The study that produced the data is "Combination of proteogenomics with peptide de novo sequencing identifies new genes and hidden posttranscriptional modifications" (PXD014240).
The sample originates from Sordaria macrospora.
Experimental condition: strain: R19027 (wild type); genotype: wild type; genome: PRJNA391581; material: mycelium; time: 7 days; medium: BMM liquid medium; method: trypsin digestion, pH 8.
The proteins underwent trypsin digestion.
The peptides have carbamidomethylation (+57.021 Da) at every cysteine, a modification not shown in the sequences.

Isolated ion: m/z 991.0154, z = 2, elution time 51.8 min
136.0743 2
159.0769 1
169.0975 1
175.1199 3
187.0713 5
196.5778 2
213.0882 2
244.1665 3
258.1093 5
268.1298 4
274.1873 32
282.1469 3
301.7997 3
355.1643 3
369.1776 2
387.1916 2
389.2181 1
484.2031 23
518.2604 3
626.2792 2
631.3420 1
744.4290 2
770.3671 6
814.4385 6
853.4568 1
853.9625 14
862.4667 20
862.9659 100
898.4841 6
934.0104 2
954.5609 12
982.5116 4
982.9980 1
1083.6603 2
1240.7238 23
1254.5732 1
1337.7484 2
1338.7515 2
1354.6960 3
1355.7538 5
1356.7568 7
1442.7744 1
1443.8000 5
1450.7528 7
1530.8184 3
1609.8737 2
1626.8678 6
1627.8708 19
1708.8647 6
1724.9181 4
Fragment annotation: a2 (159.08), int AP (169.10), y1 (175.12), b2 (187.07), b3 (258.11), y2 (274.19), int PPS (282.15), b4 (355.16), int PPSS (369.18), y3 (389.22), int PPSSN[Deamidated] (484.20), y4 (518.26), b7 (626.28), y5 (631.34), y6 (744.43), y16-18(2+) (853.46), y16-17(2+) (853.96), y16(2+) (862.47), y8 (954.56), precursor-17(2+) (982.51), y11 (1240.72), y12-18 (1337.75), y12-17 (1338.75), y12 (1355.75), y12 isotope (1356.76), y13 (1442.77), y15-17 (1609.87), y15 (1626.87)
Likeliest peptide: DAAPPSSN[Deamidated]GTKPILIEDVR (99%)
Mods: deamidation on N8 | Share of listed intensity explained: 50% | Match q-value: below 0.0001 | Protein: Uncharacterized protein (SMACR_12071, A0A8S8ZY69) | Measured neutral mass: 1980.016 Da | Stretches of unproven order: D1-A2, P5-S6, G9-K11, P12-I13